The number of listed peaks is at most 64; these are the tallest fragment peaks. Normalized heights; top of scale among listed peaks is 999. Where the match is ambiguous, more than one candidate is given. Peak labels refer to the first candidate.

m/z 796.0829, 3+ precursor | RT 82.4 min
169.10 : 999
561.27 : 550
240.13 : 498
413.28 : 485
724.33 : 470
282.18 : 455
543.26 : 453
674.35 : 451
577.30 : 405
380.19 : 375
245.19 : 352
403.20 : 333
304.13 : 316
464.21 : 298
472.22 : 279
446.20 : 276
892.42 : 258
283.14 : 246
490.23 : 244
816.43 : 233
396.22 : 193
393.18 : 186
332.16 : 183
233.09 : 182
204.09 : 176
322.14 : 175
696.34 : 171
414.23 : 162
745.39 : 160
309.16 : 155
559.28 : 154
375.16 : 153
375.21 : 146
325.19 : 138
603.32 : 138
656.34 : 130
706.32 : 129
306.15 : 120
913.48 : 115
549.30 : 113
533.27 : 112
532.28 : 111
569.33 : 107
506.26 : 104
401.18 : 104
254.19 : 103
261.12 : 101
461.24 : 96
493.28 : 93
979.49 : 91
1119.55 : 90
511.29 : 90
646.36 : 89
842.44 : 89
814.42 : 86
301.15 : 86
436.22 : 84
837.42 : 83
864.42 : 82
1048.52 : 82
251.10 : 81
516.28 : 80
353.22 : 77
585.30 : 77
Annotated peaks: y2 +IL = 245.19; y4 +PA = 413.28; b3 +AAY = 306.15; b4 +S = 393.18; b5 +A = 464.21; b6 +L = 577.30; b7 +P = 674.35; b8 +A = 745.39; b9 +A = 816.43; b10 +Y = 979.49; b4-H2O = 375.16; b5-H2O = 446.20; b6-H2O = 559.28; b7-H2O = 656.34; b11-H2O = 1048.52; b12-H2O = 1119.55; a5 = 436.22; a6 = 549.30; a7 = 646.36; internal-PAA = 240.13; internal-ALP = 282.18; internal-AYS-H2O = 304.13; internal-AYS = 322.14; internal-AYP = 332.16; internal-ALPA = 353.22; internal-PAAY = 403.20; internal-PAAYS = 490.23; internal-PAAYSA = 561.27
Suggested sequence: AAYSALPAAYSALPAAYSAYPAIL (highly likely)
Modifications: none
Molecular formula: C114H168N24O32
Calculated mass: 2385.2256 Da
Error: +0.5 ppm
Cleavages seen: 10 of 23
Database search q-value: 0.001
Species: Hermetia illucens
Observed mass: 2385.227 Da
Order not fixed by the main ion series: A1-Y3, S11-Y20, P21-A22

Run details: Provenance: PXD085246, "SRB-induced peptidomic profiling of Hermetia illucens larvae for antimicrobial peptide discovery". The specimen is from Hermetia illucens. The study looks for antimicrobial peptides that black soldier fly larvae make when challenged with the sulfate-reducing bacterium Desulfovibrio vulgaris. Fifth-instar larvae injected with D. vulgaris were compared with untreated control larvae by peptidomics, and upregulated peptides were screened as antimicrobial candidates. Sample details: material: whole larvae; time: fifth-instar larvae, 24 h after challenge; treatment: untreated control; extract: 8 M urea lysate, ultrafiltration filtrate (peptides). Protease treatment was omitted before the peptides were measured. MS/MS on Q Exactive HF-X, fragmentation by HCD.